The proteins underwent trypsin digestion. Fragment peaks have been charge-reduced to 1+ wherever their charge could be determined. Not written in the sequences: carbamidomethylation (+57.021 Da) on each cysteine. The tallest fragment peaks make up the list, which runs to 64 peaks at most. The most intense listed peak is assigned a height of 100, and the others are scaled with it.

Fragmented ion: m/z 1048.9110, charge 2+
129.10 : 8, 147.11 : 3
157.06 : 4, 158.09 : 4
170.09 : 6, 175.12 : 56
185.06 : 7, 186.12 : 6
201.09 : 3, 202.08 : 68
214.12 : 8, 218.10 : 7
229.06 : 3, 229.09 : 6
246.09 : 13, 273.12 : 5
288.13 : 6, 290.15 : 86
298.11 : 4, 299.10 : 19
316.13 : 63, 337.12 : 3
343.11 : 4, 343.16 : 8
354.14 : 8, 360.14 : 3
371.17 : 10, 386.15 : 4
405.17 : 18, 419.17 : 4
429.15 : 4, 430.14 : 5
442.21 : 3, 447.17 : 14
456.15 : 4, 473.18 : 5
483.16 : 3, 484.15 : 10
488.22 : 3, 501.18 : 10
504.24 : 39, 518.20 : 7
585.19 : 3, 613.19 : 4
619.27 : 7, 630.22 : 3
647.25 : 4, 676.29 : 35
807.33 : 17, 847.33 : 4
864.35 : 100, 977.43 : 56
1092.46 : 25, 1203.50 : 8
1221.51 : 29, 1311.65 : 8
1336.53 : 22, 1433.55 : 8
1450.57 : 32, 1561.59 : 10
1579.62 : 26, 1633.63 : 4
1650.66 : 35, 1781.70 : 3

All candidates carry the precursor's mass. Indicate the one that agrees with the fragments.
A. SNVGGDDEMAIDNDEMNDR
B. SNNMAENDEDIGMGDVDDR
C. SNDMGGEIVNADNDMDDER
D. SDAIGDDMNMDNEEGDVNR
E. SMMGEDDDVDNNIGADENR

Answer: B, SNNMAENDEDIGMGDVDDR. Matched ions (b and y): 4 for A, 21 for B, 4 for C, 1 for D and 2 for E.

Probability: 0.99
Annotated peaks: 158.09 y1-NH3; 175.12 y1; 185.06 b2-NH3; 201.09 int. AE; 202.08 b2; 218.10 int. NM-CO; 229.09 int. NN; 246.09 int. NM; 273.12 y2-NH3; 288.13 a3; 290.15 y2; 298.11 b3-H2O; 299.10 b3-NH3; 316.13 b3; 405.17 y3; 419.17 a4; 429.15 b4-H2O; 430.14 b4-NH3; 447.17 b4; 473.18 int. DEDI; 501.18 b5-NH3; 504.24 y4; 518.20 b5; 619.27 y5; 630.22 b6-NH3; 647.25 b6; 676.29 y6; 807.33 y7; 847.33 y8-NH3; 864.35 y8; 977.43 y9; 1092.46 y10; 1203.50 y11-H2O; 1221.51 y11; 1336.53 y12; 1433.55 y13-NH3; 1450.57 y13; 1579.62 y14; 1633.63 y15-NH3; 1650.66 y15; 1781.70 y16